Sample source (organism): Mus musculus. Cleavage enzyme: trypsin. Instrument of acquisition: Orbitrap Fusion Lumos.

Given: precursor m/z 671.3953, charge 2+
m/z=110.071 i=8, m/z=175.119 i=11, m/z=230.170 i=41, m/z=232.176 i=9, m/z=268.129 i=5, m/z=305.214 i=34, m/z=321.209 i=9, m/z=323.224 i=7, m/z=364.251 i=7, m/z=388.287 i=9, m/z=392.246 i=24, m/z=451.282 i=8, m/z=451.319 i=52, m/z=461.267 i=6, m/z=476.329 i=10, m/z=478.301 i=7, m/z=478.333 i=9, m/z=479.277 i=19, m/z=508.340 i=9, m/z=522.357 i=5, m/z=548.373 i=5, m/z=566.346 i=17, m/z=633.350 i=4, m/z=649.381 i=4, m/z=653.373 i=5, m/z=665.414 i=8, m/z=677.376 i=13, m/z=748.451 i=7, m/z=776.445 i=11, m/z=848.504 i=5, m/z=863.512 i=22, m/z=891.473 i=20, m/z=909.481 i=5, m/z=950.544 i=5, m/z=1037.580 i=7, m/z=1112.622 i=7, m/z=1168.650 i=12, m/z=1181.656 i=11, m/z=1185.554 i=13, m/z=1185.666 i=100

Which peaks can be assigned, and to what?
intact tag 305.214, a1 364.251, b1 392.246, a2 451.282, y1 451.319, b2-H2O 461.267, b2 479.277, y2 566.346, a4 649.381, y3 665.414, b4 677.376, y4-H2O 748.451, b5 776.445, y5 863.512, b6 891.473, y6 950.544

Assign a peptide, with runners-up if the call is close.
1) (+304.21)-SSPTVDK(+304.21) (confidence 0.98)

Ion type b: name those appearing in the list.
b1, b2, b4, b5 and b6.